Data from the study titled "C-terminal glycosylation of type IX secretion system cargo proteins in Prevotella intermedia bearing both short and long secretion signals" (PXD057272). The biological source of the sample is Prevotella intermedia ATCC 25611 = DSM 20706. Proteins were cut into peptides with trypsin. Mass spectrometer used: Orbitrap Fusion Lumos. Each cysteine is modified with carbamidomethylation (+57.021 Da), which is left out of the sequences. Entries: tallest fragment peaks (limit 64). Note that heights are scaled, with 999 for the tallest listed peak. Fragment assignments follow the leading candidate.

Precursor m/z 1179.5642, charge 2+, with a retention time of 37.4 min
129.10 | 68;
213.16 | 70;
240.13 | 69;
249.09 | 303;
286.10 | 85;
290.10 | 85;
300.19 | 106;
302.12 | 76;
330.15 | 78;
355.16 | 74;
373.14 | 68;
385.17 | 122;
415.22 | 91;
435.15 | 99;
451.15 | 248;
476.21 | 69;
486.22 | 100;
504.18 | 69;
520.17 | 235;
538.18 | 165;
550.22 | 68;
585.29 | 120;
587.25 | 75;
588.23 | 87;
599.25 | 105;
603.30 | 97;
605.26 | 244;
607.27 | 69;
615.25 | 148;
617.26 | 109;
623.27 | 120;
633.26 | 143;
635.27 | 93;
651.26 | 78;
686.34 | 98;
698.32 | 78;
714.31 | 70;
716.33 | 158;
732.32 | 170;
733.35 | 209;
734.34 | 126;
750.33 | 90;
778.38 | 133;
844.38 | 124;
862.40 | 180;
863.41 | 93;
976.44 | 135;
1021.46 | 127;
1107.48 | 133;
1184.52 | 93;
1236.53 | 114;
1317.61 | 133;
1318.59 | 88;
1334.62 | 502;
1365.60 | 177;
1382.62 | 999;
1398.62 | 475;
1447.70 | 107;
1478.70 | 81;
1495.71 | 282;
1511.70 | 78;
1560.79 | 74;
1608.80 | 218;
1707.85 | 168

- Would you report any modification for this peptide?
  Yes, the peptide has oxidation on M1.

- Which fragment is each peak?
  y6 = 778.38 | y8 +NE = 1021.46 | y9 +Y = 1184.52 | y11 +PT = 1382.62 | y12 +I = 1495.71 | y13 +I = 1608.80 | y14 +V = 1707.85 | b2 +M(ox)T = 249.09 | b4 +SD = 451.15 | b5 +S = 538.18 | b6 +I = 651.26 | b7 +V = 750.33 | b8 +I = 863.41 | y1-H2O = 129.10 | y11-NH3 = 1365.60 | y12-NH3 = 1478.70 | b5-H2O = 520.17 | b6-H2O = 633.26 | b7-CH4SO = 686.34 | b7-H2O = 732.32 | a6 = 623.27 | internal IV = 213.16 | internal SDS = 290.10 | internal SIV = 300.19 | internal DSIV = 415.22 | internal PTYN = 476.21 | internal ENME = 504.18 | internal PTYNE = 605.26 | internal PTYNEK = 733.35

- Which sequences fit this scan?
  {"M(ox)TSDSIVIIPTYNEKENMEK": "confident, 99%"}

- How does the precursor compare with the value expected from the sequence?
  A theoretical m/z of 1179.5638 puts the error at +0.3 ppm.

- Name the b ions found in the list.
  b2, b4, b5, b6, b7 and b8.

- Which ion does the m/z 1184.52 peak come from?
  m/z 1184.52 represents y9, namely the last 9 residues (YNEKENMEK), charge 1+.

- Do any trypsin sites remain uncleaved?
  Missed cleavage count: 1; located after K15.